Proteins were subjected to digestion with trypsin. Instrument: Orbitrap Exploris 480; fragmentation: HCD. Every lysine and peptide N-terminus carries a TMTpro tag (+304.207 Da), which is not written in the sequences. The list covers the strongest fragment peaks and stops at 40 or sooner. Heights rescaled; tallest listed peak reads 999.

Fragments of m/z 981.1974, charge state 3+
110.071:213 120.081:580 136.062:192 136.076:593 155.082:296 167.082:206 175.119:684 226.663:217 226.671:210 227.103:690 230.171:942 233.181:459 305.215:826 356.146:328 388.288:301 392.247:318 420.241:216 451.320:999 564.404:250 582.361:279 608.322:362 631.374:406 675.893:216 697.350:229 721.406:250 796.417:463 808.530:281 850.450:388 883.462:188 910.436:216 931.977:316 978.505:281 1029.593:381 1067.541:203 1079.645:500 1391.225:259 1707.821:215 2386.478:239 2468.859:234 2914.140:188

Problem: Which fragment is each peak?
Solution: 305.215 (tag ion), 392.247 (b1), 451.320 (y1), 582.361 (y2), 608.322 (b3), 675.893 (y9^2), 721.406 (b4), 808.530 (y4), 850.450 (b5), 931.977 (b14^2), 978.505 (b6), 1067.541 (b17^2), 1079.645 (y7)

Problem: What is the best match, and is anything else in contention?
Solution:
#1 SSEIEQAVQSLDRN[Deamidated]GVDLLMK (prob. 0.99)

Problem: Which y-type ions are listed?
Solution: y1, y2, y4, y7 and y9.

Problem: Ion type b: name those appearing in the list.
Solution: b1, b3, b4, b5, b6, b14 and b17.

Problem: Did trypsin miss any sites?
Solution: Cleavage was missed after R13, for a total of 1.